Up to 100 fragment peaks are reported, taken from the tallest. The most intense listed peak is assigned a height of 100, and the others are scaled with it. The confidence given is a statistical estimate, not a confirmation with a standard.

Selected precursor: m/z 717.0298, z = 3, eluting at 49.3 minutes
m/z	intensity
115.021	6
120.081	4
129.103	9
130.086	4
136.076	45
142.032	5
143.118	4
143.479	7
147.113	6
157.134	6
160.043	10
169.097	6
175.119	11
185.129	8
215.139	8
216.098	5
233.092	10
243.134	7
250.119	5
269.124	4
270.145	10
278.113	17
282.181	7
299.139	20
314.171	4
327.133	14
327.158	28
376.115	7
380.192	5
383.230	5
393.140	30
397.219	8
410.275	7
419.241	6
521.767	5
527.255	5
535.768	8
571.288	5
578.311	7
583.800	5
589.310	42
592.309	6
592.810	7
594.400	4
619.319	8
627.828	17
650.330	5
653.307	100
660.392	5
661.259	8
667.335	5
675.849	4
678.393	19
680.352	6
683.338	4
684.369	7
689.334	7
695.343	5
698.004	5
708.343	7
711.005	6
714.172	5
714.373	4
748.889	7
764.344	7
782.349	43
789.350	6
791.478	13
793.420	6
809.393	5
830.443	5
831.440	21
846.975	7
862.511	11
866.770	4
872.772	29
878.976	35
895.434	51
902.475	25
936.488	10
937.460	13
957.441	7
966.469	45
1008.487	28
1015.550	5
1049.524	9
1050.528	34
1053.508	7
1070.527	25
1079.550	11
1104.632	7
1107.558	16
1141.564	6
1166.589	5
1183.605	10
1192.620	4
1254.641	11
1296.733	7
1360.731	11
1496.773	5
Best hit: YNDPGNKPALIALEPM(+15.99)YAR
Match confidence: 98%
Close rivals: nothing close
Molecular formula: C96H149N25O29S
Precursor error: +0.1 ppm
Backbone bonds with an ion: 12 of 18
Protein: Mitotic chromosome and X-chromosome-associated protein mix-1 (mix-1, Q09591)
Protein positions: 681-699
Observed mass: 2148.068 Da
Order not shown by the fragments: Y1-N2, G5-N6, P8-A9, P15-A18
Ion assignments: y1 +R 175.119; y5 653.307; y5^2+ 327.158; y6 +E 782.349; y7 +L 895.434; y8 +A 966.469; y9 +I 1079.550; y12 +PAL 1360.731; y15^2+ +GNK 830.443; y16^2+ +P 878.976; y17^2+ +D 936.488; b2 +YN 278.113; b3 +D 393.140; b6 +PGN 661.259; b7 +K 789.350; b9 +PA 957.441; b10 +L 1070.527; b10^2+ 535.768; b11 +I 1183.605; b11^2+ 592.309; b12 +A 1254.641; b12^2+ 627.828; b13^2+ +L 684.369; b14 +E 1496.773; b14^2+ 748.889; y5-64 589.310; y6-18 764.344; y7-64 831.440; y8-64 902.475; y9-64 1015.550; y12-64 1296.733; y14-17^2+ 793.420; y16-64^2+ 846.975; b3-17 376.115; b10-17 1053.508; b10-17^2+ 527.255; b11-17 1166.589; b11-17^2+ 583.800; b12-17^2+ 619.319; b13-17^2+ 675.849; a2 250.119; internal-AL-28 157.134; internal-PA 169.097; internal-AL 185.129; internal-LE-28 215.139; internal-LE 243.134; internal-PGN 269.124; internal-PAL 282.181; internal-ALE 314.171; internal-PGNK 397.219; internal-KPAL 410.275; imm Y 136.076; b11^2+ isotope 592.810

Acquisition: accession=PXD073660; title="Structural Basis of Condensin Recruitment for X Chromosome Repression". Origin (species): Caenorhabditis elegans. Sample conditions: treatment: BS3 cross-linking; dose: 0.5 mM BS3; extract: in-gel trypsin digest of cross-linked bands. Digestion enzyme: trypsin. Spectrometer: Orbitrap Ascend.